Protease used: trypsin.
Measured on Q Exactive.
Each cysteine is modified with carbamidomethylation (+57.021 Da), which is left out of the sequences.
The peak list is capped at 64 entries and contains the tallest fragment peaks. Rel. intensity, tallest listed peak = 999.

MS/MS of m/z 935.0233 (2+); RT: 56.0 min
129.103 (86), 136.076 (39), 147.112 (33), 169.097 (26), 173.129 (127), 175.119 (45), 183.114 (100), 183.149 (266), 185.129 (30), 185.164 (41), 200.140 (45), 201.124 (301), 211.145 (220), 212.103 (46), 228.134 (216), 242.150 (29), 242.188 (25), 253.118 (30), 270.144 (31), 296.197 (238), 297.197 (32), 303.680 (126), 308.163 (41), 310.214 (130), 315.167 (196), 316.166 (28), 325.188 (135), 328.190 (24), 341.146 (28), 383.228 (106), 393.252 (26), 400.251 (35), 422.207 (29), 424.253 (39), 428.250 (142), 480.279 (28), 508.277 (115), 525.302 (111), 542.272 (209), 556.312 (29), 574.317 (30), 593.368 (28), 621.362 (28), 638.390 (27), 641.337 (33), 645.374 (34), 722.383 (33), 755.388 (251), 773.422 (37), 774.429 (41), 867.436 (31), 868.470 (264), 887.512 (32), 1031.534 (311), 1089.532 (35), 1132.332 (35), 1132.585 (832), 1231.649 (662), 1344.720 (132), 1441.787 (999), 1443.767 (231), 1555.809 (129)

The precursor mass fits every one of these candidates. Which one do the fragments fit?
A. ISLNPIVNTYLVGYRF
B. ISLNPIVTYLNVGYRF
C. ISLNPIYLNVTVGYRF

The answer is B, ISLNPIVTYLNVGYRF. Matched b and y fragment ions: 11 for A, 14 for B and 10 for C.

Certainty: 99%
Identified fragments:
Y immonium: 136.076
a2: 173.129
b2-H2O: 183.114
int(PI-CO): 183.149
int(LN-CO): 200.140
b2: 201.124
int(PI): 211.145
int(NP): 212.103
int(LN): 228.134
b3-H2O: 296.197
int(PIV): 310.214
int(SLN): 315.167
int(LNP): 325.188
int(NPIV): 424.253
b4: 428.250
b5-NH3: 508.277
b5: 525.302
y4: 542.272
b6-NH3: 621.362
b6: 638.390
y5: 641.337
y6: 755.388
y7: 868.470
y8: 1031.534
y9: 1132.585
y10: 1231.649
y11: 1344.720
y12: 1441.787
y13: 1555.809